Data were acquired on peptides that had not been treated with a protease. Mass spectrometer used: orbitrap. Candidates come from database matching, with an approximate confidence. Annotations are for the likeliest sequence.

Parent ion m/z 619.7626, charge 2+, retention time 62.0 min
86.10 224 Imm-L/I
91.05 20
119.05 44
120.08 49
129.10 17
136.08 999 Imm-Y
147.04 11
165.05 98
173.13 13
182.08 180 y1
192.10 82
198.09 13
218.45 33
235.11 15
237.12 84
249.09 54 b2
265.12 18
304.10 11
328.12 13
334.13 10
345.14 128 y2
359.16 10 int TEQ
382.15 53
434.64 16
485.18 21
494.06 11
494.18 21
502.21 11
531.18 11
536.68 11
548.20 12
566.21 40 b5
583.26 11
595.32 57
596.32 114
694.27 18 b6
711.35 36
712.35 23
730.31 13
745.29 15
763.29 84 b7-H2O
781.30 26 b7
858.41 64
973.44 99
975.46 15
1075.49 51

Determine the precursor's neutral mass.
The value is 1237.511 Da, the product of (m/z − 1.00728) and 2.

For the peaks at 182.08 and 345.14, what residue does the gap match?
The match is tyrosine (Y): gap 163.06, residue mass 163.06.

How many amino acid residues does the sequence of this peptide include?
10 residues long.

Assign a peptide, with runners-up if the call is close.
M[Oxidation]TSTEQSLYY
Match confidence: highly likely

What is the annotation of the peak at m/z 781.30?
m/z: 781.30 | Ion: b7 | Description: the first 7 residues (MTSTEQS), charge 1+